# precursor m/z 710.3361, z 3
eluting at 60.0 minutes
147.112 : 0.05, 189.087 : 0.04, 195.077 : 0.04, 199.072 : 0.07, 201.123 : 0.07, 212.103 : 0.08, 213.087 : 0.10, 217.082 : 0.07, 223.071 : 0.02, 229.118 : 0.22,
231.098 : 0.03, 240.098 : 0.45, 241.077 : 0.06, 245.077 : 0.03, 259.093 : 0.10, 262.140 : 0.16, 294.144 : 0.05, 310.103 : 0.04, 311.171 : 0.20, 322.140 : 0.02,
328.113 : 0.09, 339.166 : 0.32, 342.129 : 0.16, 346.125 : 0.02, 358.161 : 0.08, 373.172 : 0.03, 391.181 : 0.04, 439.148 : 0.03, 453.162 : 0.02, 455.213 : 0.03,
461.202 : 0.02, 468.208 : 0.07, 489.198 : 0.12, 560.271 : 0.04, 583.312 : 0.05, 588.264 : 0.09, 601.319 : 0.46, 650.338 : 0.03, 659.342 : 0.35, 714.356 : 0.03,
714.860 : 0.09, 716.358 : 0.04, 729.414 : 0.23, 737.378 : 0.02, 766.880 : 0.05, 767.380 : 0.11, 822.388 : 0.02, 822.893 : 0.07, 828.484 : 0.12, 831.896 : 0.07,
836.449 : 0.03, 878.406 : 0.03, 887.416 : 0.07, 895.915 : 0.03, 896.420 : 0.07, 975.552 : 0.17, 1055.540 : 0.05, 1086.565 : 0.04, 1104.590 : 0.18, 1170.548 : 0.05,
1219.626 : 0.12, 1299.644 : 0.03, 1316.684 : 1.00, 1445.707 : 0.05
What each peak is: [(147.112, "y1"), (189.087, "internal-ES-CO"), (199.072, "internal-ES-H2O"), (201.123, "internal-VE-CO"), (212.103, "a2"), (213.087, "internal-PD"), (217.082, "internal-ES"), (223.071, "b2-NH3"), (229.118, "internal-VE"), (231.098, "internal-EE-CO"), (240.098, "b2"), (245.077, "internal-DE"), (259.093, "internal-EE"), (262.140, "y2"), (311.171, "a3"), (322.140, "b3-NH3"), (328.113, "internal-EES-H2O"), (339.166, "b3"), (342.129, "internal-EPD"), (346.125, "internal-EES"), (358.161, "internal-VEE"), (373.172, "y3-H2O"), (391.181, "y3"), (455.213, "internal-PLED"), (468.208, "b4"), (489.198, "internal-PDEF"), (583.312, "y5-H2O"), (588.264, "internal-PDEFV"), (601.319, "y5"), (714.356, "y12-H2O^2+"), (716.358, "internal-PDEFVK"), (729.414, "y6"), (766.880, "y13^2+"), (822.388, "y14-H2O^2+"), (822.893, "y14-NH3^2+"), (828.484, "y7"), (887.416, "y15-NH3^2+"), (895.915, "y15^2+"), (975.552, "y8"), (1104.590, "y9"), (1219.626, "y10"), (1299.644, "y11-NH3"), (1316.684, "y11"), (1445.707, "y12")]
Ranked matches:
1. (-17.03)-QQVEESEPDEFVKPLEDK (prob. 0.99)
Modified residues: cyclisation to pyroglutamate on the N-terminus
Chemical formula: C93H141N21O36
Mass error: +0.8 ppm
Intensity explained: 81%
Cleavages seen: 15 of 17
Source protein: D-arabinitol 2-dehydrogenase (SMACR_06320, A0A8S8ZYX7)
Taxon: Sordaria macrospora
Order not fixed by the main ion series: Q1-Q2, P14-L15

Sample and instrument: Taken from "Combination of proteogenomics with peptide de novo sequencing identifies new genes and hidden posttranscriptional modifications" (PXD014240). Taxonomy: Sordaria macrospora. Recorded for this sample: strain: R19027 (wild type); genotype: wild type; genome: PRJNA391581; material: mycelium; time: 7 days; medium: BMM liquid medium; method: trypsin digestion, pH 8. The digesting enzyme was trypsin.